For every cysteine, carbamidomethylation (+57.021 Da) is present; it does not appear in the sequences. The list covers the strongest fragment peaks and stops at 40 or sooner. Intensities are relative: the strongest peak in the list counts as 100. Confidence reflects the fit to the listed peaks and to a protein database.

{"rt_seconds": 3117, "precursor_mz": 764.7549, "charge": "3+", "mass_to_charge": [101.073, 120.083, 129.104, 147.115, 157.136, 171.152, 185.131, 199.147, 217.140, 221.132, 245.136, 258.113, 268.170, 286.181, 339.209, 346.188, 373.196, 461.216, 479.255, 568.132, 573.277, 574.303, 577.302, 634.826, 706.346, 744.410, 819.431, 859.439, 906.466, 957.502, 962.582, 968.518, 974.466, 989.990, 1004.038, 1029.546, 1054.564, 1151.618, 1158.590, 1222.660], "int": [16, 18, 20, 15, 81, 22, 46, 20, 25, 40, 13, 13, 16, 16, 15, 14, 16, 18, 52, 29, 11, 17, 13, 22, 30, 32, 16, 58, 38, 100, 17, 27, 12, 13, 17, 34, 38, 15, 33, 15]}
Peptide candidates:
- ALTASAGIEHGTLIPDEELNIK: fairly confident
Mods: none | Formula: C100H166N26O35 | Theoretical neutral mass: 2291.2009 Da | Precursor error: +18.3 ppm | Matched intensity: 43% | Bond coverage: 6 of 21 | From protein: Penicillin-binding transpeptidase domain-containing protein (BTBSAS_150067, A0A1D2KUQ2) | Residues: 353-374 | Observed mass: 2291.243 Da
Annotated peaks:
* 129.104 = y1-H2O
* 147.115 = y1
* 157.136 = a2
* 185.131 = b2
* 268.170 = b3-H2O
* 286.181 = b3
* 339.209 = b4-H2O
* 479.255 = y8^2
* 957.502 = y8
* 968.518 = y18^2
* 1004.038 = y19^2
* 1054.564 = y20^2
* 1222.660 = b13
Probably co-isolated: KAEDAIELDTTSLSIEDVSTR [z=3] - y5 577.302, y6 706.346, y7 819.431, y8 906.466

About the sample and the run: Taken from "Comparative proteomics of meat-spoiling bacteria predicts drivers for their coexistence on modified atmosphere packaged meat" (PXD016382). Experimental condition: material: bacterial cells; medium: meat simulation medium; time: exponential growth phase. Enzyme used for proteolysis: trypsin. Instrument: Q Exactive HF-X, HCD.